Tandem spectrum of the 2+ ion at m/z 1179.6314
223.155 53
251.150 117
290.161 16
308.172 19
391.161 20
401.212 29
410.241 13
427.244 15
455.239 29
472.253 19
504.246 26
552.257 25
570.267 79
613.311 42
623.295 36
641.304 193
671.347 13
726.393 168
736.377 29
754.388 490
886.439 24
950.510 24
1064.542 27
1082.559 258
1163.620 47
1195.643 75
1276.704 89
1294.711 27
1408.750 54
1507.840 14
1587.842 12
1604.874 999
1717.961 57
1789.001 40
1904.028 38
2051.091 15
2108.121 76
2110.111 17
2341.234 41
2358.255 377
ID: HLGFDAIPVNVIPVSQAQAPER
Probability: 0.99
Molecular formula: C106H168N30O31; Precursor mass error: -0.4 ppm; Source protein: 40S ribosomal protein S17 (BJF96_g8573, A0A2J8BTM0); Residues: 114-135; Residues whose order the peaks leave open: H1-L2, P8-V9, P13-V14, S15-Q16, A17-Q18, P20-R22
Explained peaks:
m/z 1604.874: y15+
m/z 754.388: b7+
m/z 2358.255: precursor+
m/z 1082.559: y10+
m/z 641.304: b6+
m/z 726.393: a7+
m/z 251.150: b2+
m/z 1276.704: b12+
m/z 570.267: b5+
m/z 2108.121: y20+
m/z 1195.643: y11+
m/z 1717.961: y16+
m/z 1408.750: y13+
m/z 223.155: a2+
m/z 1163.620: b11+
m/z 613.311: a6+
m/z 1789.001: y17+
m/z 1904.028: y18+
m/z 623.295: b6-H2O+
m/z 455.239: b4+
m/z 401.212: y3+
m/z 736.377: b7-H2O+
m/z 1294.711: y12+
m/z 1064.542: b10+
m/z 552.257: b5-H2O+
m/z 950.510: b9+
m/z 886.439: y8+
m/z 391.161: internal GFDA
m/z 472.253: y4+
m/z 308.172: b3+
m/z 290.161: b3-H2O+
m/z 2051.091: y19+
m/z 427.244: a4+
m/z 671.347: y6+
m/z 410.241: internal PVNV
m/z 1587.842: y15-NH3+

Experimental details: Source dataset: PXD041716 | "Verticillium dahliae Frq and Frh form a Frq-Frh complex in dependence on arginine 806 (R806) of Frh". Sample from Verticillium dahliae JR2. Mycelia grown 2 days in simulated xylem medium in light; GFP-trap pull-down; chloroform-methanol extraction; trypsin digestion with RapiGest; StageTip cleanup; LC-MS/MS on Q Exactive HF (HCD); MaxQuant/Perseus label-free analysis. Experimental condition: strain: JR2; material: mycelium; medium: simulated xylem medium; time: 2 days; extract: GFP pull-down eluate. The protein sample was treated with trypsin for digestion. Analysis was carried out on Q Exactive HF. Where isotope peaks gave a fragment's charge, it was converted to its singly charged m/z.